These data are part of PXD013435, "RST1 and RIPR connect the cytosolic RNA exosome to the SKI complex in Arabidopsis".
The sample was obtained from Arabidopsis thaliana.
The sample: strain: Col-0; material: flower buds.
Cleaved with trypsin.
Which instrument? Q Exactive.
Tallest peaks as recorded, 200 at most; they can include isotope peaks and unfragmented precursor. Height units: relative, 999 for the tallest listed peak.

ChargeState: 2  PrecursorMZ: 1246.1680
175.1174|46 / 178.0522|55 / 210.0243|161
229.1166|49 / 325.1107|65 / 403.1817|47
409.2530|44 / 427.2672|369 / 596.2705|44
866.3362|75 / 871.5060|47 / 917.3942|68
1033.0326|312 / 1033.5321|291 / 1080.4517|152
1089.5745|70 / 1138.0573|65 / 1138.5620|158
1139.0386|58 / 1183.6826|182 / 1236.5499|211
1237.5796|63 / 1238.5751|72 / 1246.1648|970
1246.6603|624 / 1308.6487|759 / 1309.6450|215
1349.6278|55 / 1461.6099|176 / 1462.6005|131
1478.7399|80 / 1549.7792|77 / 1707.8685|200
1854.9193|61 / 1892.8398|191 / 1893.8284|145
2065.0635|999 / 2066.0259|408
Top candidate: GQKIPLFSAAGLPHNEIAAQIC[Carbamidomethyl]R
Assignment confidence: probable, 90%
Modifications: carbamidomethylation on C22; Monoisotopic mass: 2490.3165 Da; Precursor mass error: +2.0 ppm; Cleavages seen: 9 of 22; Precursor neutral mass: 2490.321 Da
Ion assignments: y1 +R (175.12) | y11 (1308.65) | y13 +GL (1478.74) | y14 +A (1549.78) | y16 +SA (1707.87) | y17 +F (1854.92) | y19 +PL (2065.06) | y19^2 (1033.03) | y20^2 +I (1089.57) | b4 (427.27) | b8 (871.51) | b12 (1183.68) | b4-18 (409.25) | p^2 (1246.16) | y19^2+i (1033.53) | p^2+i (1246.66) | y11+i (1309.65)